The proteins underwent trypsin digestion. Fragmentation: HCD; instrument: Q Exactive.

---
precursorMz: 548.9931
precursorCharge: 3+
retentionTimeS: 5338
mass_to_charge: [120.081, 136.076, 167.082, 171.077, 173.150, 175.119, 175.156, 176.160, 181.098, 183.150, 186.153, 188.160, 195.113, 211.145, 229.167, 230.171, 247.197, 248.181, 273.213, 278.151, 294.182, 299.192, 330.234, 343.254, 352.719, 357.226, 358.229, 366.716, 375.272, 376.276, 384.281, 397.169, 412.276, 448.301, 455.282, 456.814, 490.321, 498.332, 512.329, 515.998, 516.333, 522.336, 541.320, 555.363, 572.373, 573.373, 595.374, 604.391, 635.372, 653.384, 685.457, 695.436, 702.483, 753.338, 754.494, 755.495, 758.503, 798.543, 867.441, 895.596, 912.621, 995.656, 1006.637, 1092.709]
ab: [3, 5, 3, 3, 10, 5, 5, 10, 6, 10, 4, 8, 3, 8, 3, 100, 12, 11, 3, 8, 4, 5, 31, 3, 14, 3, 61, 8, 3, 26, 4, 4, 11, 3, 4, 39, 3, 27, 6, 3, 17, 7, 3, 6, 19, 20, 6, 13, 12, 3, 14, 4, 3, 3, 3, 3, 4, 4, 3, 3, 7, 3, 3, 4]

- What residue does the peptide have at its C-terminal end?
  Residue: lysine (K).

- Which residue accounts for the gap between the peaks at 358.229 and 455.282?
  For a gap of 97.053, the match is proline (P), with residue mass 97.053.

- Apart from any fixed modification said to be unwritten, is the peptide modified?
  Yes, namely a TMT 6/10/11-plex tag on the N-terminus, phosphorylation on T4 and a TMT 6/10/11-plex tag on K10.

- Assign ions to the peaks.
  376.276: y_1, 702.483: y_4, 912.621: y_6, 456.814: y_6++, 358.229: b_1, 455.282: b_2, 572.373: y_3-NH3, 685.457: y_4-NH3, 798.543: y_5-NH3, 895.596: y_6-NH3, 448.301: y_6-NH3++, 995.656: y_7-H3PO4, 498.332: y_7-H3PO4++, 1092.709: y_8-H3PO4, 635.372: b_4-H3PO4, 330.234: a_1, 516.333: prec-H3PO4+++, 183.150: int. PL-CO, 195.113: int. PP, 211.145: int. PL, 230.171: whole tag

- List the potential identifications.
  [+229.1629]-QPPT[+79.9663]PLLGRK[+229.1629] (very strong, 99%)

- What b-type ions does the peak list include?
  b1 and b2.

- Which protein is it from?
  Spectrin beta chain (Sptbn4, Q8VIE5), residues 2119 to 2128.